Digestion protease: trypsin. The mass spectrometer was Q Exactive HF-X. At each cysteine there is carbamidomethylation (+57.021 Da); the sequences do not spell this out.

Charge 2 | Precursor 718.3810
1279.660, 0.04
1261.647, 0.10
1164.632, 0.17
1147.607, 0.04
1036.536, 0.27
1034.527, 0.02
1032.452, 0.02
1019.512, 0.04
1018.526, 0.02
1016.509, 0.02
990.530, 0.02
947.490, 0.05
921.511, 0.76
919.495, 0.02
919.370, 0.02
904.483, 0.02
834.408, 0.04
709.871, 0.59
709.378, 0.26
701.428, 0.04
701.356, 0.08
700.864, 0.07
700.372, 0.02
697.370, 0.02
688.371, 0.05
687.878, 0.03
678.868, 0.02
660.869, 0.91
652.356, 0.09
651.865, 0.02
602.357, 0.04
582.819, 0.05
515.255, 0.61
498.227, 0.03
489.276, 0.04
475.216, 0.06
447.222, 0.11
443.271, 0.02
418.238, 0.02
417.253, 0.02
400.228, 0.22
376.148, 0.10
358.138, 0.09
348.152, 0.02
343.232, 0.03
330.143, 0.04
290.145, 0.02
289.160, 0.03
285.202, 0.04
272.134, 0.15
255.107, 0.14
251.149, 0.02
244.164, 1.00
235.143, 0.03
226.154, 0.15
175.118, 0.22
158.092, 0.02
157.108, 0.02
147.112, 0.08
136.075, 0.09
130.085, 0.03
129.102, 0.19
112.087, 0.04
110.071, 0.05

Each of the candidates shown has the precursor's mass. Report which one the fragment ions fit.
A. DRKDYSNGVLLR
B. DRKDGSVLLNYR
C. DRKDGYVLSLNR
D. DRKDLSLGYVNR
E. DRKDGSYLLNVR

Option C, DRKDGYVLSLNR. The b and y ion matches total 10 for A, 10 for B, 18 for C, 12 for D and 10 for E.

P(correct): 90%
Annotation: y1 175.118, y2 289.160, y4 489.276, y5 602.357, y6 701.428, y8 921.511, y9 1036.536, y10 1164.632, y10++ 582.819, y11++ 660.869, b2 272.134, b3 400.228, b4 515.255, b7 834.408, b8 947.490, b9 1034.527, b10 1147.607, b11 1261.647, y1-H2O 157.108, y1-NH3 158.092, y8-NH3 904.483, y9-H2O 1018.526, y9-NH3 1019.512, y11-H2O++ 651.865, y11-NH3++ 652.356, b2-NH3 255.107, b4-NH3 498.227, b9-H2O 1016.509, a8 919.495, prec-H2O++ 709.378, prec-NH3++ 709.871, internal-RK 285.202, Imm-R-NH3 112.087, Imm-Y 136.075